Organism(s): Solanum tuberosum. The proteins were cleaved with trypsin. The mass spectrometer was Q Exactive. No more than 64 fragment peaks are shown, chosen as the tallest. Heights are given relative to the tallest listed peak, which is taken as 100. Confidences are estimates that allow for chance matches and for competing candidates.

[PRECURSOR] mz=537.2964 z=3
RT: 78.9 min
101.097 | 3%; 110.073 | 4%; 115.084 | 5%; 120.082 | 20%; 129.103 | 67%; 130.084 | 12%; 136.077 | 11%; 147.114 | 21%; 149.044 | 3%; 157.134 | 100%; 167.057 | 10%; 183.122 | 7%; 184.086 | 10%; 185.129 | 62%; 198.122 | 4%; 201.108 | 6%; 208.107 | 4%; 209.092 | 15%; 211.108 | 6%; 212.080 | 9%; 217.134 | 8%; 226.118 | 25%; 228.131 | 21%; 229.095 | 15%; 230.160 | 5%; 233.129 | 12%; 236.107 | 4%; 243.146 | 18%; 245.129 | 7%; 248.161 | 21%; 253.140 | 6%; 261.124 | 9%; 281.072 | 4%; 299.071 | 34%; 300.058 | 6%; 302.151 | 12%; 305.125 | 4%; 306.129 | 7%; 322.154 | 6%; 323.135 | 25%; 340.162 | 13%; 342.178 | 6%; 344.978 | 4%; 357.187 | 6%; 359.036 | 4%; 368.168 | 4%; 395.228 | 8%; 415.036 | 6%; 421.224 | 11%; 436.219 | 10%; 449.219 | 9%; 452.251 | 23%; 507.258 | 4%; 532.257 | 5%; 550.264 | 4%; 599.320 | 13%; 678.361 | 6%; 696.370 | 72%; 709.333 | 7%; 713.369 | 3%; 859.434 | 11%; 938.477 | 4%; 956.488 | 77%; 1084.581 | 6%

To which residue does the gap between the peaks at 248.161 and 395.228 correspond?
It works out to 147.067, which fits phenylalanine (F) (residue mass 147.068).

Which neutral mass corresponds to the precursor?
M = (m/z − 1.00728) × 3 = 1608.867 Da.

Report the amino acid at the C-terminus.
It is lysine (K).

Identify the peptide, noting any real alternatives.
- LALNNKPYPFGFTK - confident

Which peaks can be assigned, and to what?
a2 157.13
y8 956.49
y6 696.37
y1-H2O 129.10
b2 185.13
y4 452.25
y2 248.16
y1 147.11
imm(F) 120.08
internal NK 243.15
internal NN 229.10
y5 599.32
y1-NH3 130.08
internal PY-CO 233.13
internal PFG 302.15
y7 859.43
imm(Y) 136.08
internal PY 261.12
internal PFGF 449.22
internal PF-CO 217.13
y3 395.23
internal PYPFGF 709.33
internal PF 245.13
y6-H2O 678.36
internal NNK 357.19
internal LNN 342.18
y9 1084.58
y8-H2O 938.48
internal PFGFT 550.26

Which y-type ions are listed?
y1, y2, y3, y4, y5, y6, y7, y8 and y9.

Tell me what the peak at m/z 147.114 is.
At m/z 147.114: y1, corresponding to the last residue (K), charge 1+.